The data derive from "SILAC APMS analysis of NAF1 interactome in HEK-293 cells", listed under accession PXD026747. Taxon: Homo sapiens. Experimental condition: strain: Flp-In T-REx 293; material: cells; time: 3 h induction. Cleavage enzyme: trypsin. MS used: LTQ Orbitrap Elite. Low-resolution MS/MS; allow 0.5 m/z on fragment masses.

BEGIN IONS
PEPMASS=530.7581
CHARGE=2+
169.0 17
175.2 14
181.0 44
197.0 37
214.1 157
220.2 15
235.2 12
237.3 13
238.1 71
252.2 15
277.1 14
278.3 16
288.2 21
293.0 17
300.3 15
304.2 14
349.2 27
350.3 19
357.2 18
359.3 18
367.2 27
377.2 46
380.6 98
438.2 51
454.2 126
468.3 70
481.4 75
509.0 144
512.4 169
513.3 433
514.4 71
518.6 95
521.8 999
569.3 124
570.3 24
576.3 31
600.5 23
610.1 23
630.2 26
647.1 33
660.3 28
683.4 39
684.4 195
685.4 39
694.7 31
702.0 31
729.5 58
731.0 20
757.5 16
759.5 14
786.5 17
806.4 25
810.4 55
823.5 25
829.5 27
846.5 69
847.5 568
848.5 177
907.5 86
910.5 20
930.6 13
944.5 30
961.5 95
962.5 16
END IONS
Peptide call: VNYDTTESK(+4) [firm]
Modifications: a SILAC label on K9 | Formula: C44H65[2H]4N11O19 | Calculated mass: 1059.5022 Da | Protein: U1 small nuclear ribonucleoprotein 70 kDa (SNRNP70, P08621) | Protein positions: 110-118 | Taxon: Homo sapiens | Precursor neutral mass: 1059.502 Da | Residues the ladder does not order: none
Marked peaks: 214.1 b2, 238.1 y2, 367.2 y3, 377.2 b3, 468.3 y4, 481.4 y8 2+, 521.8 precursor-H2O 2+, 569.3 y5, 570.3 y5 isotope, 576.3 b5-NH3, 684.4 y6, 685.4 y6 isotope, 806.4 b7-NH3, 823.5 b7, 829.5 y7-H2O, 847.5 y7, 848.5 y7 isotope, 910.5 b8, 944.5 y8-NH3, 961.5 y8, 962.5 y8 isotope